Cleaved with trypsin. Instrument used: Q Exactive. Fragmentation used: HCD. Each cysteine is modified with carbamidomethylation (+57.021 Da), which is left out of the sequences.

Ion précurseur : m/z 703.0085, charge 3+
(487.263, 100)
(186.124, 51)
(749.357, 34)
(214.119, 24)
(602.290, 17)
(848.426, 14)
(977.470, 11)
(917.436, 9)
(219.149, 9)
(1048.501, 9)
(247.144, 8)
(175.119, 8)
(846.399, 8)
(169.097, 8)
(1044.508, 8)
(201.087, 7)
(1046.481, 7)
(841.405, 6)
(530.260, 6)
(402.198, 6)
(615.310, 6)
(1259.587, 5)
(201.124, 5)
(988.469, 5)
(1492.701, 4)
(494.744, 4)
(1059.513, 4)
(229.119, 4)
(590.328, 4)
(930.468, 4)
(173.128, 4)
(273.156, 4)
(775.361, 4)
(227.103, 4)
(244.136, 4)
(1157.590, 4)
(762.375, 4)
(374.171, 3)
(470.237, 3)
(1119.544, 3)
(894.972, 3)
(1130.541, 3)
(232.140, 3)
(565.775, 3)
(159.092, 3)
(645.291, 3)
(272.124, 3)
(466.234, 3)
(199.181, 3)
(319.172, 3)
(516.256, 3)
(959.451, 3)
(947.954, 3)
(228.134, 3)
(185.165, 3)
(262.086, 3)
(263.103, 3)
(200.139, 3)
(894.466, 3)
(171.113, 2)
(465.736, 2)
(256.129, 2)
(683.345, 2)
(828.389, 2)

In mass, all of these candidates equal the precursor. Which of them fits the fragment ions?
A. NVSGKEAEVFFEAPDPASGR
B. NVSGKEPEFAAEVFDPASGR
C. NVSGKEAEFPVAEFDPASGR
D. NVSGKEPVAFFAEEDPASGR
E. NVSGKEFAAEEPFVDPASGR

B, namely NVSGKEPEFAAEVFDPASGR. Matched b and y ions by option: 10 for A, 22 for B, 13 for C, 9 for D and 12 for E.

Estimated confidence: almost certain
Peak identities: 175.119: y1, 232.140: y2, 319.172: y3, 487.263: y5, 244.136: y5²⁺, 602.290: y6, 749.357: y7, 848.426: y8, 977.470: y9, 1048.501: y10, 1119.544: y11, 1492.701: y14, 214.119: b2, 615.310: b6, 841.405: b8, 988.469: b9, 494.744: b9²⁺, 1059.513: b10, 530.260: b10²⁺, 1130.541: b11, 565.775: b11²⁺, 1259.587: b12, 470.237: y5-NH3, 959.451: y9-H2O, 186.124: a2, 273.156: a3, 169.097: int(PA), 201.087: int(AE), 201.124: int(EV-CO), 219.149: int(VF-CO), 227.103: int(EP), 229.119: int(EV), 247.144: int(VF), 256.129: int(PAS), 263.103: int(FD), 272.124: int(AAE), 374.171: int(PEF), 402.198: int(SGKE), 645.291: int(PEFAAE)